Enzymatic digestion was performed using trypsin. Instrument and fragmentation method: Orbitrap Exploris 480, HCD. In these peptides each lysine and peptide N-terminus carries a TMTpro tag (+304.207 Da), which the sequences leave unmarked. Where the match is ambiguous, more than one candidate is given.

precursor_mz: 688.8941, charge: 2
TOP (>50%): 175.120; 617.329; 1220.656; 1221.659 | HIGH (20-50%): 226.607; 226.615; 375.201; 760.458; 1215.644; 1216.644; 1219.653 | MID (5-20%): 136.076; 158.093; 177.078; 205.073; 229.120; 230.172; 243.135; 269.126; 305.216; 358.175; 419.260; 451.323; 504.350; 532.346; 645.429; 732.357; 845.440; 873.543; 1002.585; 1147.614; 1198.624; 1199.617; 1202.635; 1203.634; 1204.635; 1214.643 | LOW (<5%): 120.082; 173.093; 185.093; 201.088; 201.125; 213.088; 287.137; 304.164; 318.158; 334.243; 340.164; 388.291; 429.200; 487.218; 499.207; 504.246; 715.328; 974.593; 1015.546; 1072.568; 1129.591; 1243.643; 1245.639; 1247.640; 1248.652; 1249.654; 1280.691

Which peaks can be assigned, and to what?
158.093 (y1-NH3+), 175.120 (y1+), 287.137 (y2-NH3+), 304.164 (y2+), 305.216 (intact tag), 334.243 (a1+), 358.175 (y3-NH3+), 375.201 (y3+), 419.260 (b2+), 429.200 (int. DLEA), 487.218 (y4-NH3+), 504.246 (y4+), 504.350 (a3+), 532.346 (b3+), 617.329 (y5+), 645.429 (b4+), 715.328 (y6-NH3+), 732.357 (y6+), 760.458 (b5+), 845.440 (y7+), 873.543 (b6+), 974.593 (a7+), 1002.585 (b7+), 1015.546 (y9+)

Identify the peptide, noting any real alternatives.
{"GGIIDLEAER": "near certain, 99%"}

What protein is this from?
E3 ubiquitin-protein ligase RNF25 (Rnf25, Q9QZR0), residues 246 to 255.